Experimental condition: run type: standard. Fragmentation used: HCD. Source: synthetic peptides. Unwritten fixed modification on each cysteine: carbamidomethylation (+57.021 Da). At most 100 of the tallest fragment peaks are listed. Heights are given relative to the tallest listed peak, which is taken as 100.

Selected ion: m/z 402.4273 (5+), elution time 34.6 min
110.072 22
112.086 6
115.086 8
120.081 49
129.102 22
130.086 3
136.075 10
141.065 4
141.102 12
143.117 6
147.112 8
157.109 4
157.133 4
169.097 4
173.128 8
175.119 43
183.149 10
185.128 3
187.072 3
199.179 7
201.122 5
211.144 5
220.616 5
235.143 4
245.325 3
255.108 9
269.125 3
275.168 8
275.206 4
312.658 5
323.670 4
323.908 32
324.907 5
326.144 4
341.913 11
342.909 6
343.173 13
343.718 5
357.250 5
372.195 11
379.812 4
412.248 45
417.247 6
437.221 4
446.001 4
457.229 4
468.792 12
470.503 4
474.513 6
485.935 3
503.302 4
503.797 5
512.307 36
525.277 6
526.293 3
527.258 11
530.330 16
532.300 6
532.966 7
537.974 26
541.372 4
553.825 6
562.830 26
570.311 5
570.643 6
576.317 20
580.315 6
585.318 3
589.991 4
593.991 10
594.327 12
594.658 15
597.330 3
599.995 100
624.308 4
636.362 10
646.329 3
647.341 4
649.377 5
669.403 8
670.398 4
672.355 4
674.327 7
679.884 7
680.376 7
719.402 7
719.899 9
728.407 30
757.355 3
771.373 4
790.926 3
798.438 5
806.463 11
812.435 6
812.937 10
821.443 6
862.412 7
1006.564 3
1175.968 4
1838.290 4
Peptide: LPADRPSFTSIHRILER 99%
Modified residues: none
Formula: C89H146N28O25
Precursor mass error: -0.6 ppm
Annotated peaks:
110.072 Imm-H
112.086 Imm-R-NH3
120.081 Imm-F
141.102 int(PA-CO)
157.109 y1-H2O
169.097 int(PA)
173.128 int(SI-CO)
175.119 y1
183.149 a2
187.072 int(AD)
201.122 int(SI)
211.144 b2
275.168 y6+++
343.173 int(ADR)
343.718 y5++
379.812 y16^5
412.248 y6++
417.247 y3
468.792 y7++
485.935 y12+++
503.302 y8-H2O++
503.797 y8-NH3++
512.307 y8++
530.330 y4
537.974 y13+++
553.825 y9-H2O++
562.830 y9++
576.317 y14+++
599.995 y15+++
624.308 int(PADRPS)
636.362 y10++
669.403 y5-NH3
679.884 y11++
719.402 y12-H2O++
719.899 y12-NH3++
728.407 y12++
806.463 y13++